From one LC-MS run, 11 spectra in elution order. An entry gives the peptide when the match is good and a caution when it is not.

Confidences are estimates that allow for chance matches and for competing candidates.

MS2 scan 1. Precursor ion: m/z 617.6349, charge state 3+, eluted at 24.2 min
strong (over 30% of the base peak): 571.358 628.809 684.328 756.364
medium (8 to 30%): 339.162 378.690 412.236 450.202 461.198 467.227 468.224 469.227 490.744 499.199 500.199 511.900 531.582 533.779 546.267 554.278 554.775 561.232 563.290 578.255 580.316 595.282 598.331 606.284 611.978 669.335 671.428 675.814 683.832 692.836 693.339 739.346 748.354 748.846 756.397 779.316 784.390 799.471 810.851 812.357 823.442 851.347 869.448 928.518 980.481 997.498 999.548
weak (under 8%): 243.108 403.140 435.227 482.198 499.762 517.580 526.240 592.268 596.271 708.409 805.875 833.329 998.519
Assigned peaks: internal NQ = 243.108 | b3 = 339.162 | y6++ = 378.690 | y3 = 412.236 | y7++ = 435.227 | b4-NH3 = 450.202 | b4 = 467.227 | internal SEQH = 482.198 | y8-NH3++ = 490.744 | y9-H2O++ = 554.278 | y9-NH3++ = 554.775 | y9++ = 563.290 | b5-NH3 = 578.255 | b5 = 595.282 | y10++ = 628.809 | y5 = 669.335 | y11-H2O++ = 683.832 | y11-NH3++ = 684.328 | y11++ = 692.836 | y11++ isotope = 693.339 | y6-NH3 = 739.346 | y12-NH3++ = 748.354 | y6 = 756.364 | y7 = 869.448 | y8-NH3 = 980.481 | y8 = 997.498
ID: [Glu->pyro-Glu]-ELNQQMQQISEQHQK
Estimated confidence: 75%
Could also be: none of these (confidence 25%)
Measured neutral mass: 1849.883 Da

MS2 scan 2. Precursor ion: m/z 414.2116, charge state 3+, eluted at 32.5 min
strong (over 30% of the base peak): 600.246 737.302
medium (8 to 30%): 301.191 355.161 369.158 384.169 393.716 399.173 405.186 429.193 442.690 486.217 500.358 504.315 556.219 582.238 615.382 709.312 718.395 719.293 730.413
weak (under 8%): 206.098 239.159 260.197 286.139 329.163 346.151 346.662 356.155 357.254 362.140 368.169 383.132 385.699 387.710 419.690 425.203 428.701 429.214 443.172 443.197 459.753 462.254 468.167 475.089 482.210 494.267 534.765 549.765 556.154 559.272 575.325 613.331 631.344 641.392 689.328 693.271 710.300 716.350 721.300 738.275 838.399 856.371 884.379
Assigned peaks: none
ID: no reliable match
Measured neutral mass: 1239.613 Da

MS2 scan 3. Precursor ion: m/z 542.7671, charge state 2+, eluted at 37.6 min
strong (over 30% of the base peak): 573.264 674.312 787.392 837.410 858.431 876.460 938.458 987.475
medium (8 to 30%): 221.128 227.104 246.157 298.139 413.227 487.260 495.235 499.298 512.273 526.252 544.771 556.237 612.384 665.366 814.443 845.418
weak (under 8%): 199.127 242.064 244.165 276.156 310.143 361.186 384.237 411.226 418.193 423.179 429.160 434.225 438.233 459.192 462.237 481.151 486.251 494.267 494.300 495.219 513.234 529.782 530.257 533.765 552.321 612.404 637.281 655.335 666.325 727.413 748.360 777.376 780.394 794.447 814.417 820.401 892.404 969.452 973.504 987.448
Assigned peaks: b2 = 227.104 | y2 = 246.157 | b3 = 298.139 | y3 = 361.186 | b4 = 411.226 | internal TPDD = 429.160 | y4-NH3 = 459.192 | b5-H2O = 494.267 | b5 = 512.273 | parent-H2O++ = 533.765 | y5-NH3 = 556.237 | y5 = 573.264 | y6 = 674.312 | y7 = 787.392 | y8 = 858.431 | b9-H2O = 892.404 | y9-H2O = 969.452 | y9 = 987.475
ID: PEALTPDDAR
Estimated confidence: 99%
Matched intensity: 50% | Bond coverage: 7 of 9 | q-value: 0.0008 | Measured neutral mass: 1083.520 Da | Order not fixed by the main ion series: P6-D7, A9-R10

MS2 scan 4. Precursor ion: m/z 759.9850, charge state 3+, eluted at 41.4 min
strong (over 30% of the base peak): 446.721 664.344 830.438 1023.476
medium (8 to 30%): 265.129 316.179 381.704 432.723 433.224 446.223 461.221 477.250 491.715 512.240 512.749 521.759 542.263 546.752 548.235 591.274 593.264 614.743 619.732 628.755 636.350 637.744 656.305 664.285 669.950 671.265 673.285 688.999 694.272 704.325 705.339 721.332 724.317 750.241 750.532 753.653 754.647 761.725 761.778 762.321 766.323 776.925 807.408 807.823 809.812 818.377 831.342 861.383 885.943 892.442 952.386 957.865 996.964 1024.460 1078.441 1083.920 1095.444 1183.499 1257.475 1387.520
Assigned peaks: b8++ = 446.721 | b9++ = 512.240 | y10++ = 548.235 | y11-NH3++ = 619.732 | a6 = 636.350 | b12++ = 664.285 | b6 = 664.344 | y6 = 704.325 | y14++ = 807.823 | b8 = 892.442 | b9 = 1023.476 | y10-NH3 = 1078.441 | y10 = 1095.444 | b10 = 1183.499
ID: GLEHVQPMMC[Carbamidomethyl]GSC[Carbamidomethyl]SNE[Dehydrated]NAFK
Estimated confidence: 20%
Could also be: GLEHVQPMMC[Carbamidomethyl]GSC[Carbamidomethyl]S[Dehydrated]NENAFK (confidence 10%); none of these (confidence 70%)
Measured neutral mass: 2276.933 Da

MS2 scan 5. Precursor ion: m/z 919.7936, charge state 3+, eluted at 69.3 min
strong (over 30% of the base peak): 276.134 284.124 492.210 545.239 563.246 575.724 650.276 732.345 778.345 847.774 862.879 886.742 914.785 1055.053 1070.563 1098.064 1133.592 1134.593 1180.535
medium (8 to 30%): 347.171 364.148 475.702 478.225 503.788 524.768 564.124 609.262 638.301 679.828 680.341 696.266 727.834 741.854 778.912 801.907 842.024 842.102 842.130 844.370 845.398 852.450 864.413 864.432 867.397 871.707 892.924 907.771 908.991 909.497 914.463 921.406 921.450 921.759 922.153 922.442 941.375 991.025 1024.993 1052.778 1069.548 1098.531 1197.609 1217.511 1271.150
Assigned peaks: internal FQA = 347.171 | b3 = 364.148 | b4 = 492.210 | b5-H2O = 545.239 | b5 = 563.246 | b6 = 650.276 | b8 = 778.345 | y14++ = 778.912 | y23+++ = 847.774 | y15++ = 852.450 | y16++ = 908.991 | y16++ isotope = 909.497 | y20++ = 1098.064 | y21++ = 1133.592 | y22++ = 1197.609 | y23++ = 1271.150
ID: SEFQASGAYIFRPLTS[Formyl]NAEPVSTTR
Estimated confidence: 10%
Could also be: SEFQASGAYIFRPLTSNAEPVS[Formyl]TTR (confidence 10%); SEFQASGAYIFRPLTSNAEPVST[Formyl]TR (confidence 5%); SEFQASGAYIFRPLTSNAEPVSTT[Formyl]R (confidence 5%); none of these (confidence 70%)
Measured neutral mass: 2756.359 Da

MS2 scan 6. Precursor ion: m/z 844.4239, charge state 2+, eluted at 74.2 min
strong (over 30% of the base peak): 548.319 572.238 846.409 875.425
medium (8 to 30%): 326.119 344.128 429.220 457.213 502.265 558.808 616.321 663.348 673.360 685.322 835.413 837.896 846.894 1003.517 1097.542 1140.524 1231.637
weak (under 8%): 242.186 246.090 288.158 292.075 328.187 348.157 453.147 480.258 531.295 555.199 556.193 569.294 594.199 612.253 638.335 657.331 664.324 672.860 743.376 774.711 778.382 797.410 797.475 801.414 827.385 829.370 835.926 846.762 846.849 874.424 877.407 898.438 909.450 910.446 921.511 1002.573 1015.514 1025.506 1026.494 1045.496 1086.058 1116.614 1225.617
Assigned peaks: internal IK = 242.186 | b3-H2O = 326.119 | internal VID = 328.187 | b3 = 344.128 | a4 = 429.220 | b4 = 457.213 | y8++ = 502.265 | y4-NH3 = 531.295 | y4 = 548.319 | y9++ = 558.808 | b5 = 572.238 | y10++ = 616.321 | a6 = 657.331 | y5 = 663.348 | y11++ = 672.860 | b6 = 685.322 | y6 = 778.382 | parent-H2O++ = 835.413 | y7 = 875.425 | y8 = 1003.517 | b9 = 1025.506 | y9 = 1116.614 | b10 = 1140.524 | y10 = 1231.637
ID: C[Pyro-carbamidomethyl]TVIDIKPDDPYLR
Estimated confidence: 70%
Could also be: none of these (confidence 30%)
Measured neutral mass: 1686.833 Da

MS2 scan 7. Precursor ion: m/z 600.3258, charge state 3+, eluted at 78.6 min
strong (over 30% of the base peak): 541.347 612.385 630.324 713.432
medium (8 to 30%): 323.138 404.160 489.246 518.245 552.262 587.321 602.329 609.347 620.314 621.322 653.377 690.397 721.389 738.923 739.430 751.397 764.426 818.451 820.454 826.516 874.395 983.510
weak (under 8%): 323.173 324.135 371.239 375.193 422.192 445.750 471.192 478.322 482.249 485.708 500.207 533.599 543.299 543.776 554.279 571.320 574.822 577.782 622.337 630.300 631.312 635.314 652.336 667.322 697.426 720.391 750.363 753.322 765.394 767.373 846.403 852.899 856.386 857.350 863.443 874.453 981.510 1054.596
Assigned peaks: b3 = 323.138 | y3 = 371.239 | y5 = 541.347 | internal PIDEV = 554.279 | a6 = 602.329 | y6 = 612.385 | b6 = 630.324 | y13++ = 690.397 | y7 = 713.432 | y14++ = 738.923 | y14++ isotope = 739.430 | y8 = 826.516 | a8 = 846.403 | b8-H2O = 856.386 | b8 = 874.395
ID: [Glu->pyro-Glu]-EPNPPIDEVITAGIVPR
Estimated confidence: 70%
Could also be: none of these (confidence 30%)
Measured neutral mass: 1797.956 Da

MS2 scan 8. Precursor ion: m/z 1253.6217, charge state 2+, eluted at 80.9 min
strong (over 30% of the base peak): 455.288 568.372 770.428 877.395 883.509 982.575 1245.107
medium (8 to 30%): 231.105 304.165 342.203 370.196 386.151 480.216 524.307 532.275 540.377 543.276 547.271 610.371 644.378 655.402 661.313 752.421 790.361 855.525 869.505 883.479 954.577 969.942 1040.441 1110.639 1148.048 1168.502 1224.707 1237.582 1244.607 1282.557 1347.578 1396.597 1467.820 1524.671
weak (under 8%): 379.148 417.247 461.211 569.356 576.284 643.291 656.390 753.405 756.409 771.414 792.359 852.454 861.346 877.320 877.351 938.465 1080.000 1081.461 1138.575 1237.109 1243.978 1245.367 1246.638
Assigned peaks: y2 = 304.165 | b3 = 342.203 | y3 = 417.247 | b4 = 455.288 | a5 = 540.377 | b5 = 568.372 | b6 = 655.402 | b7-H2O = 752.421 | b7 = 770.428 | a8 = 855.525 | b8 = 883.509 | b9 = 982.575 | b10 = 1110.639 | b11 = 1224.707 | parent-NH3++ = 1244.607 | parent-NH3++ isotope = 1245.107
ID: IVEILSDIVQNN[Deamidated]QFSEEEIER selected as M+1
Estimated confidence: 40%
Could also be: IVEILSDIVQN[Deamidated]NQFSEEEIER selected as M+1 (confidence 25%); IVEILSDIVQNNQ[Deamidated]FSEEEIER selected as M+1 (confidence 15%); IVEILSDIVQNNQFSEEEIER selected as M+2 (confidence 5%); none of these (confidence 15%)
Measured neutral mass: 2505.229 Da (M+1 peak)

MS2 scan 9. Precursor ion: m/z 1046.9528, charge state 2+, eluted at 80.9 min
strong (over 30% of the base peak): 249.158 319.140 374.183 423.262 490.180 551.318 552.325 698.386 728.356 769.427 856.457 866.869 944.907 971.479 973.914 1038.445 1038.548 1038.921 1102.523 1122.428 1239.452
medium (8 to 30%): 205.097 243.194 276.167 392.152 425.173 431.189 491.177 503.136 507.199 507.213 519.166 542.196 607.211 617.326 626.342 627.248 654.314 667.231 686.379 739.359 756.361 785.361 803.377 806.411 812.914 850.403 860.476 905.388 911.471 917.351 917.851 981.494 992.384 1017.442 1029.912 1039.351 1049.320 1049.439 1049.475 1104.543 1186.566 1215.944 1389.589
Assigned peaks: b2 = 205.097 | b3 = 319.140 | y3 = 423.262 | b5-NH3 = 490.180 | b5 = 507.199 | y4 = 551.318 | b6 = 667.231 | y5 = 698.386 | y6 = 769.427 | y7 = 856.457 | y17++ = 944.907 | y8 = 971.479 | parent-NH3++ = 1038.445 | y9 = 1102.523 | b11 = 1122.428
ID: FGNMGC[Carbamidomethyl]D[Dehydrated]GGLMDSAFQYIK
Estimated confidence: 85%
Could also be: none of these (confidence 15%)
Matched intensity: 40% | Bond coverage: 11 of 18 | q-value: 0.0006 | Measured neutral mass: 2091.891 Da | Order not fixed by the main ion series: F1-G2, M4-G5, D7-L10, Y17-K19

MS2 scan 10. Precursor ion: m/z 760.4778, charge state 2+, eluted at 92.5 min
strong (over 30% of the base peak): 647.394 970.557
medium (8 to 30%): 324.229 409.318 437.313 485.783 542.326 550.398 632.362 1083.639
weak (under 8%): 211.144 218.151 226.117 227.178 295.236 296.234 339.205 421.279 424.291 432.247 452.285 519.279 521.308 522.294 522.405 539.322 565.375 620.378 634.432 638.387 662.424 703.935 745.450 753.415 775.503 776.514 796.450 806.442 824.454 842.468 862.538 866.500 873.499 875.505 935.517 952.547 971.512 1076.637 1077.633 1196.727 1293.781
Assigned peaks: none
ID: unassigned
Measured neutral mass: 1518.941 Da

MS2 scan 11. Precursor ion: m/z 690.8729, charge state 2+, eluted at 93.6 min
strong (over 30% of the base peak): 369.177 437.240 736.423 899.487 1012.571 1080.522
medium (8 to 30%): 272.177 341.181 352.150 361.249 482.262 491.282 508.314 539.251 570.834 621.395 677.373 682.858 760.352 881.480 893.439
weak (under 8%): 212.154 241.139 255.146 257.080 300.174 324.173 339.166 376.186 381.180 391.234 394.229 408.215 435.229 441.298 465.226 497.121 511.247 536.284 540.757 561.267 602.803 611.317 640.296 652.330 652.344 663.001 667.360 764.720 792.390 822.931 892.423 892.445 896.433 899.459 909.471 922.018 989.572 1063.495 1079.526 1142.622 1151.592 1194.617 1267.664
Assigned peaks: y3 = 361.249 | internal DLF = 376.186 | y4-NH3 = 491.282 | y4 = 508.314 | internal YDLF = 539.251 | y5 = 621.395 | y6 = 736.423 | y7-H2O = 881.480 | y7 = 899.487 | y8 = 1012.571
ID: VHELYDLFITK selected as M+3
Estimated confidence: 90%
Matched intensity: 35% | Bond coverage: 6 of 10 | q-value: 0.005 | Measured neutral mass: 1379.731 Da (M+3 peak) | Order not fixed by the main ion series: V1-E3, I9-K11

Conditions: The sample was taken from Adineta vaga. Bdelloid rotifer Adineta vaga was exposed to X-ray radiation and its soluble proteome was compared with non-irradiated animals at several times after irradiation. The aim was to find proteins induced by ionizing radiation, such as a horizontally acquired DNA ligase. Recorded for this sample: material: whole animal soluble protein extract. Proteins were digested with trypsin. Spectra from timsTOF Pro.